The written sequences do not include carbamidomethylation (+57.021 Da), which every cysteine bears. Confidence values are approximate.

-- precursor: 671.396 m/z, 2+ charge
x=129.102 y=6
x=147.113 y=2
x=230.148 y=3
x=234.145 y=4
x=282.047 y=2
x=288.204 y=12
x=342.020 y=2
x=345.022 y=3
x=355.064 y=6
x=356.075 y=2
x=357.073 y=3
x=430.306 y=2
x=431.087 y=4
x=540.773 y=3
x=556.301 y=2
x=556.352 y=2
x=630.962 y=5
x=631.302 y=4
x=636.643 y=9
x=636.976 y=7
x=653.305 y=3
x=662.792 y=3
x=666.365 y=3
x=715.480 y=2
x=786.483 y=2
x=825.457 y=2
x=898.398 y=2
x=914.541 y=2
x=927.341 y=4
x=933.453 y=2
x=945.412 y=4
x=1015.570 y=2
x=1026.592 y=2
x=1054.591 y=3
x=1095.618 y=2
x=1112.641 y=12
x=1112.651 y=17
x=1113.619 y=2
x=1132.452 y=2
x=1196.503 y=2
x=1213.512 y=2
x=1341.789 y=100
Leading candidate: TKPTQAAIKDLR (90%)
Theoretical neutral mass: 1340.7776 Da; Matched intensity: 56%; Bond coverage: 5 of 11; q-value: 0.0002; Precursor neutral mass: 1340.777 Da; Order taken from the database: T1-K2, A6-D10, L11-R12
Peak identities:
1341.789 parent
288.204 y2
1112.641 y10
1054.591 b10
230.148 b2
1026.592 a10
556.301 b5
786.483 y7
914.541 y8
1015.570 y9
1095.618 y10-NH3

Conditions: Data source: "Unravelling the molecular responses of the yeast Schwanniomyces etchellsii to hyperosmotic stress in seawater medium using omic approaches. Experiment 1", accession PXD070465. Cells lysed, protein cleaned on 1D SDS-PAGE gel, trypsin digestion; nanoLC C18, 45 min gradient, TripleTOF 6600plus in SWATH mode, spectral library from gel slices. Conditions of this sample: organism: Schwanniomyces etchellsii; strain: CECT 11406; material: yeast cells. Proteolytic enzyme: trypsin. These spectra were measured on TripleTOF 6600+.